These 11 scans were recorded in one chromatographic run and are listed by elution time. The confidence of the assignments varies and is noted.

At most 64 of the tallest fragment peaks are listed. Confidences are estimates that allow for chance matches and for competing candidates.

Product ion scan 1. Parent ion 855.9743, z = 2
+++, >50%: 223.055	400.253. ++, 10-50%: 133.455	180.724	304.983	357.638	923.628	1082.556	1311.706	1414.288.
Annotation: y4 at 400.253 | b12 at 1311.706 | b10 at 1082.556
Call: VTSLQGRPQDTKPGVK, 0.60

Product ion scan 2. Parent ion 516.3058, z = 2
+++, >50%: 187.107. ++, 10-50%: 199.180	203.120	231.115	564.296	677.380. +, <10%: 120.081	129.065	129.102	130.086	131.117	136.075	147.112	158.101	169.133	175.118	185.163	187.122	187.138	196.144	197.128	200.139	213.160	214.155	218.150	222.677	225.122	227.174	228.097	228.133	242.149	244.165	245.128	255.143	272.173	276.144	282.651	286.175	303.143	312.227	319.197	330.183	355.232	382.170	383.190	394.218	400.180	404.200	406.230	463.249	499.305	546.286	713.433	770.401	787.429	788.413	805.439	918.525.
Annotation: a2 at 199.180 | y6 at 564.296 | y7 at 677.380 | y8-NH3 at 788.413 | y8 at 805.439 | y5 at 463.249 | y1-H2O at 129.102 | b2 at 227.174 | y8-H2O^2 at 394.218 | y1 at 147.112 | y2 at 218.150 | b3 at 355.232 | y3 at 319.197 | y8-H2O at 787.429 | y9 at 918.525 | y1-NH3 at 130.086 | y4 at 406.230 | y2-H2O at 200.139 | y6^2 at 282.651 | y6-H2O at 546.286
Call: ILQITGSTAK, 0.99
Order not fixed by the main ion series: none

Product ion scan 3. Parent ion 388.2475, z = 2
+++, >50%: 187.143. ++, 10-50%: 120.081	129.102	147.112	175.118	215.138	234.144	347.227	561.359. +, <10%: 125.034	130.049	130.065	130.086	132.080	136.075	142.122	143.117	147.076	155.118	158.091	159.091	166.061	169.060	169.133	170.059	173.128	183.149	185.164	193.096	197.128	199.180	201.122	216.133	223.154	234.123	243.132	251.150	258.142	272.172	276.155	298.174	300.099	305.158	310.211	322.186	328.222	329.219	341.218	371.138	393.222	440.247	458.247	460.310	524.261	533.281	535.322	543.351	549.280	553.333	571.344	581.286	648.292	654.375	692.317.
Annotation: a2 at 187.143 | y2 at 234.144 | b2 at 215.138 | y5 at 561.359 | y1-H2O at 129.102 | y1 at 147.112 | y3 at 347.227 | y1-NH3 at 130.086 | y2-H2O at 216.133 | b2-H2O at 197.128 | y4 at 460.310 | int IS at 201.122 | int LTL at 328.222 | int LTL-H2O at 310.211 | int IS-CO at 173.128 | y3-H2O at 329.219 | b3-H2O at 298.174 | y5-H2O at 543.351
Call: TLTLISK, 0.80; else TLTLLSK, 0.15
I/L variants: identical fragment masses.

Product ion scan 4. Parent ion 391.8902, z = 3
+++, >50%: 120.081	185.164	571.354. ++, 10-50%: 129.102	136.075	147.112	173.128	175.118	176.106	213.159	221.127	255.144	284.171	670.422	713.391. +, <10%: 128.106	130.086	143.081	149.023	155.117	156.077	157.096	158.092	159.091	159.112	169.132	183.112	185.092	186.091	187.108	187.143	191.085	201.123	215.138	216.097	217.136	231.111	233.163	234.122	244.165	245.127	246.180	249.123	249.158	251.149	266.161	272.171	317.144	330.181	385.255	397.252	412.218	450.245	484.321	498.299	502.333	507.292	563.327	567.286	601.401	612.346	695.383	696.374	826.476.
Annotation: imm. F at 120.081 | y6 at 713.391 | y2 at 284.171 | y1-H2O at 129.102 | a2 at 221.127 | y1 at 147.112 | y2-H2O at 266.161 | y1-NH3 at 130.086 | y7 at 826.476 | b2-H2O at 231.111 | y5 at 612.346 | b3-H2O at 330.181 | y3 at 397.252 | y4 at 498.299 | b2 at 249.123 | y6-H2O at 695.383 | int TNT at 317.144
Call: FTVITNTLHK, 0.99
Order not fixed by the main ion series: F1-T2

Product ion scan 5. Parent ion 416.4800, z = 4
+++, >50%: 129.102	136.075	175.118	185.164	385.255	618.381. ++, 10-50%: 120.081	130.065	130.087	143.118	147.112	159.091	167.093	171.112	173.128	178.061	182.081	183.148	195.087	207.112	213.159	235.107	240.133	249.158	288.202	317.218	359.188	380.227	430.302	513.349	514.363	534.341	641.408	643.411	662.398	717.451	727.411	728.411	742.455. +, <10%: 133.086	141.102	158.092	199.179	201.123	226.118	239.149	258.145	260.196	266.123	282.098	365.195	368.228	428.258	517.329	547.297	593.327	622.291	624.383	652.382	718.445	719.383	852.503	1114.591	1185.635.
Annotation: y3 at 385.255 | y1 at 175.118 | a2 at 143.118 | imm. W at 159.091 | y4 at 513.349 | y5 at 641.408 | b2 at 171.112 | y6 at 742.455 | y2 at 288.202 | b8-H2O^2 at 359.188 | y3-NH3 at 368.228 | y1-NH3 at 158.092 | y9 at 1114.591 | int GHA at 266.123 | int GIGH at 365.195 | y5-NH3 at 624.383 | y10 at 1185.635
Call: IGIGHAGEWTQKPLR, 0.99
Order not fixed by the main ion series: I1-G2, I3-H5, G7-W9

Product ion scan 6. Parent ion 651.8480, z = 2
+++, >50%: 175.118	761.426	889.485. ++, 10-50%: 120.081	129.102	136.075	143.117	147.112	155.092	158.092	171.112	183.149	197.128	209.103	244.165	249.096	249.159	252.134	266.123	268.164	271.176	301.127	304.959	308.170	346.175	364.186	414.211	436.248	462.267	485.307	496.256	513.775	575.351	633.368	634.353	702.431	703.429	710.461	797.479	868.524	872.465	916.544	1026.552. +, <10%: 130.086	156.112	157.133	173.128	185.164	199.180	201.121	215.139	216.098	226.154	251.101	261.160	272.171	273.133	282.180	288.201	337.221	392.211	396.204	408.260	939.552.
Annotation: y1 at 175.118 | y7 at 889.485 | y6 at 761.426 | imm. Y at 136.075 | b3 at 414.211 | y5 at 575.351 | int HQ at 266.123 | y8^2 at 513.775 | y8 at 1026.552 | a2 at 249.159 | y1-NH3 at 158.092 | y4 at 462.267 | y7-NH3 at 872.465 | int YH at 301.127 | int LS-CO at 173.128 | b3-H2O at 396.204 | int LS at 201.121 | int YH-CO at 273.133
Call: LYHQWLSTVR, 0.99
Order not fixed by the main ion series: L1-Y2, S7-V9

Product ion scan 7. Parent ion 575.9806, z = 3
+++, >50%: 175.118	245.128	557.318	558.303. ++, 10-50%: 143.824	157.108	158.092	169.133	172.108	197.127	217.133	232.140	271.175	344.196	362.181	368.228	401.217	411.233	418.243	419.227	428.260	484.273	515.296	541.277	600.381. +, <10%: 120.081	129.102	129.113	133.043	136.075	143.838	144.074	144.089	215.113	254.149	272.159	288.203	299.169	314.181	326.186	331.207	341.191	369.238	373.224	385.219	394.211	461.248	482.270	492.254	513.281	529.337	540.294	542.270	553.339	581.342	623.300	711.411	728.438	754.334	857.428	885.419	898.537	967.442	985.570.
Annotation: y1 at 175.118 | b6-H2O^2 at 362.181 | y1-H2O at 157.108 | y1-NH3 at 158.092 | y2-NH3 at 271.175 | y5 at 600.381 | b8 at 885.419 | y6 at 728.438 | b5 at 581.342 | b2-NH3^2 at 120.081 | b3 at 385.219 | b4 at 482.270 | a5 at 553.339 | y2 at 288.203 | a1 at 129.113 | y9 at 985.570 | imm. C(cam) at 133.043 | y4 at 529.337 | y6-NH3 at 711.411 | a8 at 857.428 | y8 at 898.537
Call: RVEPVC[Carbamidomethyl]SGLQAQILR, 0.99
Order not fixed by the main ion series: R1-E3, Q12-I13
Probable second peptide in the scan: LANVMMGPYR, charge 2, m/z 576.29; its peaks: b3 at 299.169 | y4 at 492.254 | y6 at 754.334 | y8 at 967.442

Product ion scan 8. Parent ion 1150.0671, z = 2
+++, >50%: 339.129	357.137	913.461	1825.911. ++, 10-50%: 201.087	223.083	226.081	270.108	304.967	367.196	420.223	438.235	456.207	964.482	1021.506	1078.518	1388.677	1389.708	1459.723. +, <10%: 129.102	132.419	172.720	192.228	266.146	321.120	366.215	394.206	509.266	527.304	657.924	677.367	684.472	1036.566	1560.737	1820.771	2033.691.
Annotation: b4-H2O at 357.137 | y21^2 at 913.461 | y21 at 1825.911 | y16 at 1388.677 | int PPATA at 438.235 | y10 at 964.482 | b2 at 201.087 | int PPAT at 367.196 | y11 at 1021.506 | y12 at 1078.518 | b5-H2O at 456.207 | b3-H2O at 270.108 | y17 at 1459.723 | y1-H2O at 129.102 | y5 at 509.266 | int PPA at 266.146
Call: [Acetyl]-ASSSVPPATAPAAAGGPGPGFGFASK, 0.90
Order not fixed by the main ion series: A1-S2, S3-V5, P6-T9, P11-A14, P17-F21, G22-K26

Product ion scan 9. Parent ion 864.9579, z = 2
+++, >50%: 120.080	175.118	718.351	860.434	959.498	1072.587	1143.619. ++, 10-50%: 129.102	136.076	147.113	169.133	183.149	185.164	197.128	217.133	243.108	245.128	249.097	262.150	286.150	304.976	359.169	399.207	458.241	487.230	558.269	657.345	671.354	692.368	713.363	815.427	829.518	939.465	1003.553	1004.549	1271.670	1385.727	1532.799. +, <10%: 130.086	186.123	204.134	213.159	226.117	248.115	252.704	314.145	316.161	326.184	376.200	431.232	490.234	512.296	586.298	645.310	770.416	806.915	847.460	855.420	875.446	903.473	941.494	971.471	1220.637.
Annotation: y7 at 860.434 | y9 at 1072.587 | y8 at 959.498 | y10 at 1143.619 | y1 at 175.118 | imm. F at 120.080 | b2 at 197.128 | int PFNQ at 487.230 | int PFN at 359.169 | y12 at 1385.727 | y6 at 713.363 | y2-NH3 at 245.128 | y13 at 1532.799 | y11 at 1271.670 | int PFNQAL at 671.354 | y2 at 262.150 | y3 at 399.207 | int LV-CO at 185.164 | a2 at 169.133 | y14^2 at 815.427 | int PFNQA at 558.269 | b6 at 657.345 | int NQ at 243.108 | b4 at 458.241 | b5 at 586.298 | int LV at 213.159 | int NQA at 314.145 | b7 at 770.416 | b3-H2O at 326.184 | y8-H2O at 941.494 | y14-NH3^2 at 806.915 | y4 at 512.296
Call: VPFNQALVFSNLHSR, 0.99
Order not fixed by the main ion series: S10-N11

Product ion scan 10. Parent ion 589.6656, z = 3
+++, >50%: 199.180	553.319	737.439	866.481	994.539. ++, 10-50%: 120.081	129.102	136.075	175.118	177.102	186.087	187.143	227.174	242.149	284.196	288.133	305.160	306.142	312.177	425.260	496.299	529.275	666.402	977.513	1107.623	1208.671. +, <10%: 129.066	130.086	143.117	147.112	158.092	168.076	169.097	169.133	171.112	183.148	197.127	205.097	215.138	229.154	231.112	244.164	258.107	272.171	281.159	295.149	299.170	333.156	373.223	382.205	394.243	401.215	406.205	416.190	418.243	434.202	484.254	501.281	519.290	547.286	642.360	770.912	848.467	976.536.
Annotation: a2 at 199.180 | y5 at 553.319 | y9 at 994.539 | y8 at 866.481 | y7 at 737.439 | imm. F at 120.081 | y6 at 666.402 | y1 at 175.118 | y10 at 1107.623 | b2 at 227.174 | y11 at 1208.671 | y2 at 312.177 | y9-NH3 at 977.513 | b3 at 284.196 | y3 at 425.260 | int GFT-H2O at 288.133 | int TL-CO at 187.143 | y4 at 496.299 | int GF-CO at 177.102 | int GFT at 306.142 | int LQ at 242.149 | int GAG at 186.087 | int LG at 171.112 | int QE at 258.107 | b7-H2O at 642.360 | int TL at 215.138 | y9-H2O at 976.536 | int GF at 205.097 | int GAGF at 333.156 | int TL-H2O at 197.127 | y15^2 at 770.912 | b5-H2O at 394.243 | int GA at 129.066 | y2-NH3 at 295.149 | int LG-CO at 143.117 | y8-H2O at 848.467 | int LGAG at 299.170 | y1-NH3 at 158.092
Call: ILGAGFTLQEALGALHR, 0.99
Order not fixed by the main ion series: A4-F6

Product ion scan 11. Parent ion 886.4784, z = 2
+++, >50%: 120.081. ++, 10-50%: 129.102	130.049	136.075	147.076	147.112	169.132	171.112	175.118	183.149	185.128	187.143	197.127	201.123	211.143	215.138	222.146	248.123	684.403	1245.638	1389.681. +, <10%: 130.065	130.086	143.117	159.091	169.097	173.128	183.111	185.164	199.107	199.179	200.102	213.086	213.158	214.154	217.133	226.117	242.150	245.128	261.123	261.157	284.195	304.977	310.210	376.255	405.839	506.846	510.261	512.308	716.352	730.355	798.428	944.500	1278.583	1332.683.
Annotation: imm. F at 120.081 | y1 at 175.118 | b2 at 185.128 | y10 at 1245.638 | y12 at 1389.681 | y6 at 684.403 | b3 at 284.195 | imm. W at 159.091 | y11 at 1332.683
Call: LAVVGSPFWMAPEVLR, 0.90
Order not fixed by the main ion series: L1-A2, P7-M10, A11-L15

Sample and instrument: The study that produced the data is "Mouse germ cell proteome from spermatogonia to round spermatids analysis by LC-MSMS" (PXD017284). The sample was sourced from Mus musculus. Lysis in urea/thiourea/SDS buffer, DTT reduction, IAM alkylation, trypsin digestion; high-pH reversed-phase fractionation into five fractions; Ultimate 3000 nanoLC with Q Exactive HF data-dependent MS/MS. Conditions of this sample: material: male germ cells; fraction: fraction 5. Digestion of the proteins employed trypsin. Acquisition details: instrument Q Exactive HF, fragmentation HCD.